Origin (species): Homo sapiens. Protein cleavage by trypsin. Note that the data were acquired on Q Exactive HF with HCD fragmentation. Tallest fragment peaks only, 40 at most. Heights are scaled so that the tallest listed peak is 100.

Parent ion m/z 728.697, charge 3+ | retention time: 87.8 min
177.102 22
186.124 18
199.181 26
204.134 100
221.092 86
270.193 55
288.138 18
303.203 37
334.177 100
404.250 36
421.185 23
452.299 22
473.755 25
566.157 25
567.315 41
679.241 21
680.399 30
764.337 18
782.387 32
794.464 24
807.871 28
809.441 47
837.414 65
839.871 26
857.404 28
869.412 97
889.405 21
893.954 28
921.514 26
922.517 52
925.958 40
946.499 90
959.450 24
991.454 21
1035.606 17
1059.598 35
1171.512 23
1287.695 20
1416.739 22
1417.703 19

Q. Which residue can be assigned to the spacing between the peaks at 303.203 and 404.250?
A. Here the gap is 101.047, a match for threonine (T) with its residue mass of 101.048.

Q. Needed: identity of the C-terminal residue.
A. The residue is lysine (K).

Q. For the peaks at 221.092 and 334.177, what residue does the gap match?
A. Observed 113.085, residue mass 113.084, matched to leucine or isoleucine (L/I).

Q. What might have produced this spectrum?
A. YGIIC(+71.04)M(+15.99)EDLIHEIYTVGK
Confidence: 90%
Alternative assignments: none found

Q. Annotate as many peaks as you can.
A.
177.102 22 n/a
186.124 18 y2-H2O+
199.181 26 n/a
204.134 100 y2+
221.092 86 b2+
270.193 55 n/a
288.138 18 int IC(+71.04)
303.203 37 y3+
334.177 100 b3+
404.250 36 y4+
421.185 23 n/a
452.299 22 n/a
473.755 25 y8++
566.157 25 int C(+71.04)M(+15.99)ED
567.315 41 y5+
679.241 21 n/a
680.399 30 y6+
764.337 18 n/a
782.387 32 y13++
794.464 24 n/a
807.871 28 n/a
809.441 47 y7+
837.414 65 y14-CH4SO++
839.871 26 n/a
857.404 28 n/a
869.412 97 y14++
889.405 21 n/a
893.954 28 y15-CH4SO++
921.514 26 n/a
922.517 52 n/a
925.958 40 y15++
946.499 90 y8+
959.450 24 n/a
991.454 21 n/a
1035.606 17 n/a
1059.598 35 n/a
1171.512 23 n/a
1287.695 20 y11+
1416.739 22 y12+
1417.703 19 n/a

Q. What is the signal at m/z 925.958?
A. The ion y15++ gives the peak at m/z 925.958; it corresponds to the last 15 residues (ICMEDLIHEIYTVGK), charge 2+.